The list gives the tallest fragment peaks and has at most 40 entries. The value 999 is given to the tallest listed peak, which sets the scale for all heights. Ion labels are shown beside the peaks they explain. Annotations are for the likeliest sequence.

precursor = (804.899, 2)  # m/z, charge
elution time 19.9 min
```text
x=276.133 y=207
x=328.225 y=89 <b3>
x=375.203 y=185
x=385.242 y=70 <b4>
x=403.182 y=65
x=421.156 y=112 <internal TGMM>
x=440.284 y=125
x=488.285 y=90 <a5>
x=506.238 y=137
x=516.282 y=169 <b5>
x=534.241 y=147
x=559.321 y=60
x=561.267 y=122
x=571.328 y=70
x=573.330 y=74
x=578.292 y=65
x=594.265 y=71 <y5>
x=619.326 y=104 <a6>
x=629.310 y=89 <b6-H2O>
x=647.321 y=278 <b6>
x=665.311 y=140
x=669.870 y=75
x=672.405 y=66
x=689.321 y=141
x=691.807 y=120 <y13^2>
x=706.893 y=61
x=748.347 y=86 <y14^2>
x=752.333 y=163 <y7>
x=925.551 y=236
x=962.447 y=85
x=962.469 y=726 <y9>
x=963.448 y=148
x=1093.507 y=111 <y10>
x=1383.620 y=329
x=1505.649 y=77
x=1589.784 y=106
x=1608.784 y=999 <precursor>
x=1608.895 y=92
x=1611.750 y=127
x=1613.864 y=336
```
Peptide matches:
1. ILTGMMPLSASSMNR	secure, 99%
Modifications: none
Backbone bonds with an ion: 8 of 14
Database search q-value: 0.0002
Protein match: Uncharacterized protein (Amuc_2133, B2UPR4)
Precursor neutral mass: 1607.783 Da

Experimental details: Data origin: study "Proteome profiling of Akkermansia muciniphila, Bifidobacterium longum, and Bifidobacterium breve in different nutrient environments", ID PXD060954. The sample material stems from Akkermansia muciniphila ATCC BAA-835. Sample conditions: strain: ATCC BAA-835; treatment: monoculture; medium: BHI base medium; material: cell pellet; time: 24 h. The proteins underwent trypsin digestion. MS used: timsTOF Pro.